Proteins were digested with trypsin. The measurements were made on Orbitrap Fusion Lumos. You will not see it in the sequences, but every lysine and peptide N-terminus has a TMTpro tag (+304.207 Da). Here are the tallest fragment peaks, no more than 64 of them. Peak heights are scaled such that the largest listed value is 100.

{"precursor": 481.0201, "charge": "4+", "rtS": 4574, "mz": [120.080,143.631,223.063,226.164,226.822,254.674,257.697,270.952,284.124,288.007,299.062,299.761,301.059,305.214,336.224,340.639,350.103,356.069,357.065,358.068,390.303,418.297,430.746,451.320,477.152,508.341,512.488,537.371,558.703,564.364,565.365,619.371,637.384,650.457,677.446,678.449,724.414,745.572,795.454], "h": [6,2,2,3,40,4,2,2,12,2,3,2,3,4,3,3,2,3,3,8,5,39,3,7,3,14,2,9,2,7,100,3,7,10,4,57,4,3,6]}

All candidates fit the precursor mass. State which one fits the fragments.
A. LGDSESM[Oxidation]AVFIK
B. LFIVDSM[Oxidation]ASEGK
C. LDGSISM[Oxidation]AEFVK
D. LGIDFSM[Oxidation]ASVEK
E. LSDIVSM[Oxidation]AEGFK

B.

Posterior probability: 0.99
Marked peaks: 120.08 imm F | 226.16 y1++ | 254.67 y2++ | 305.21 whole tag | 350.10 internal DSM[Oxidation] | 390.30 a1+ | 418.30 b1+ | 451.32 y1+ | 508.34 y2+ | 537.37 a2+ | 565.37 b2+ | 619.37 y3-H2O+ | 637.38 y3+ | 650.46 a3+ | 678.45 b3+ | 724.41 y4+ | 795.45 y5+